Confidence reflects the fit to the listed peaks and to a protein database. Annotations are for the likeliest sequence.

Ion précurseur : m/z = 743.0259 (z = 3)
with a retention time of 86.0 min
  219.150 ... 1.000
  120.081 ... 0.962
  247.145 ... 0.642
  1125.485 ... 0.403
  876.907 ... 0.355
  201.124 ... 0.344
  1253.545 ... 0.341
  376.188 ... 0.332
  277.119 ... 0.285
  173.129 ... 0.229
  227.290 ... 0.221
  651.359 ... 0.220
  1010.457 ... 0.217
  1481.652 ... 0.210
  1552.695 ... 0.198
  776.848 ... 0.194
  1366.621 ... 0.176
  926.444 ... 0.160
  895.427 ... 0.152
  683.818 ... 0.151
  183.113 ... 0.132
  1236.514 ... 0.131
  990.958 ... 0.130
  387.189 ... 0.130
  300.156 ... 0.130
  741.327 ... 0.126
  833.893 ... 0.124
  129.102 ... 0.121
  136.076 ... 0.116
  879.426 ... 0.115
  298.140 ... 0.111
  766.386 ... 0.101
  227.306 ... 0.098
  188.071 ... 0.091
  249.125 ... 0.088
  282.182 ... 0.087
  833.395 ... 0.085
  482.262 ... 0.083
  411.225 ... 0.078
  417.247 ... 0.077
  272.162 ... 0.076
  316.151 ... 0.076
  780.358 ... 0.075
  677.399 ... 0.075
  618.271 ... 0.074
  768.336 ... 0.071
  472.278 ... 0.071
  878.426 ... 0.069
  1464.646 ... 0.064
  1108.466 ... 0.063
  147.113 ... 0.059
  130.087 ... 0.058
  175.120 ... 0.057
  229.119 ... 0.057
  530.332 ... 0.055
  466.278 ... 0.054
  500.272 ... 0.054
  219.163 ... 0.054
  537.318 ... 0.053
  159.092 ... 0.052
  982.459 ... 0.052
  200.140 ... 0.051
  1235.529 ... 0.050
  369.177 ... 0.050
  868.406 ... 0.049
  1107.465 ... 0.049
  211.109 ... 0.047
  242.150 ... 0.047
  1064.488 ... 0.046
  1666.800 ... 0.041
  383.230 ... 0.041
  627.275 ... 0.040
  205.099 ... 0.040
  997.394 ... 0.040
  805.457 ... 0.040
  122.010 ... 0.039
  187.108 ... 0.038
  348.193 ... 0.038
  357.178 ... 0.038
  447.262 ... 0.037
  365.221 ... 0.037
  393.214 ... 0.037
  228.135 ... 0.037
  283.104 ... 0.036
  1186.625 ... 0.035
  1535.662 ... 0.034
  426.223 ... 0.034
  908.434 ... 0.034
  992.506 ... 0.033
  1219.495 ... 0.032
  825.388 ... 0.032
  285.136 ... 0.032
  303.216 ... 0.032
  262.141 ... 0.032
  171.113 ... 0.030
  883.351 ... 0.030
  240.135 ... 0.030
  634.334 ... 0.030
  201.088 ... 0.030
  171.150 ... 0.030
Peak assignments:
- 147.11: y1
- 303.22: y2
- 466.28: y3
- 537.32: y4
- 651.36: y5
- 766.39: y6
- 895.43: y7
- 1010.46: y8
- 1125.49: y9
- 1253.55: y10
- 627.28: y10^2+
- 1366.62: y11
- 683.82: y11^2+
- 1481.65: y12
- 741.33: y12^2+
- 1552.70: y13
- 776.85: y13^2+
- 833.40: y14^2+
- 876.91: y15^2+
- 926.44: y16^2+
- 990.96: y17^2+
- 1064.49: y18^2+
- 247.15: b2
- 376.19: b3
- 129.10: y1-H2O
- 130.09: y1-NH3
- 634.33: y5-NH3
- 1107.47: y9-H2O
- 1108.47: y9-NH3
- 1235.53: y10-H2O
- 1236.51: y10-NH3
- 618.27: y10-H2O^2+
- 1535.66: y13-NH3
- 768.34: y13-NH3^2+
- 982.46: y17-NH3^2+
- 219.15: a2
- 348.19: a3
- 173.13: internal SL-CO
- 183.11: internal SL-H2O
- 187.11: internal VS
- 201.12: internal SL
- 211.11: internal EV-H2O
- 229.12: internal EV
- 242.15: internal LQ
- 249.13: internal FE-CO
- 272.16: internal SLA
- 277.12: internal FE
- 298.14: internal EVS-H2O
- 300.16: internal LAD
- 316.15: internal EVS
- 357.18: internal DLQ
- 387.19: internal SLAD
- 120.08: immonium F
- 136.08: immonium Y
- 833.89: y14^2+ 13C
Sequences that fit:
#1 VFEVSLADLQN[+0.9840]DEDNAYRK [0.90]
Elemental formula: C96H147N25O36
Monoisotopic mass: 2226.0441 Da
Precursor error: +5.3 ppm
Share of listed intensity explained: 79%
Cleavages seen: 18 of 18
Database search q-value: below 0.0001
Protein: Small ribosomal subunit protein eS1y (RPS3AB, Q42262)
Position in protein: 65-83
Stretches of unproven order: none

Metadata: Organism: Arabidopsis thaliana. Sample details: strain: Col-0; material: seedlings, 7-day-old; extract: streptavidin pull-down of biotinylated proteins, on-bead trypsin digest. The enzyme used for digestion was trypsin. Fragmentation: HCD; instrument: Orbitrap Exploris 480.